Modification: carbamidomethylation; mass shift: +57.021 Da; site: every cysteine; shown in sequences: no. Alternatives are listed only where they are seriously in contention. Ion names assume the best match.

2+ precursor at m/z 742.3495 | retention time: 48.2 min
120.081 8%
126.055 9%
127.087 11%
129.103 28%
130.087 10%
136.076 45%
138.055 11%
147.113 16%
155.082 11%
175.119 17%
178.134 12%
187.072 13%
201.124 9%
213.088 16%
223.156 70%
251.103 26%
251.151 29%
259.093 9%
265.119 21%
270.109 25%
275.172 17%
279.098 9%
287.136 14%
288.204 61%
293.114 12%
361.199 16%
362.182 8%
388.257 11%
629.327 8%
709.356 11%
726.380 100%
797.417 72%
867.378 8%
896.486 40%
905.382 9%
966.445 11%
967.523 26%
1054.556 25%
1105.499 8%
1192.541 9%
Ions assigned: {"175.119": "y1 +R", "288.204": "y2 +L", "629.327": "y5 +PED", "726.380": "y6 +P", "797.417": "y7 +A", "896.486": "y8 +V", "967.523": "y9 +A", "1054.556": "y10 +S", "155.082": "b2 +GP", "270.109": "b3 +D", "709.356": "y6-NH3", "127.087": "a2", "213.088": "internal PD"}
Best hit: GPDCSAVAPPEDLR
Reliability: 0.99
Molecular formula: C61H98N18O23S
Theoretical neutral mass: 1482.6773 Da
Error: +4.8 ppm
Matched intensity: 49%
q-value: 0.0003

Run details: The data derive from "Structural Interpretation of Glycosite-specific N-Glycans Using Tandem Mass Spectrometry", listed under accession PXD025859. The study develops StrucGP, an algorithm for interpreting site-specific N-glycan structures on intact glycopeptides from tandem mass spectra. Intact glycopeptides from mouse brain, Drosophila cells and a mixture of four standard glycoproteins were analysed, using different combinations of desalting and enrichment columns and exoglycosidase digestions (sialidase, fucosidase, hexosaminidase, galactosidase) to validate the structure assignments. Sample details: organism: Mus musculus; material: brain; treatment: sialidase. Protein digestion was performed with trypsin. Peptides were fragmented with HCD and the spectra were recorded on Orbitrap Fusion Lumos.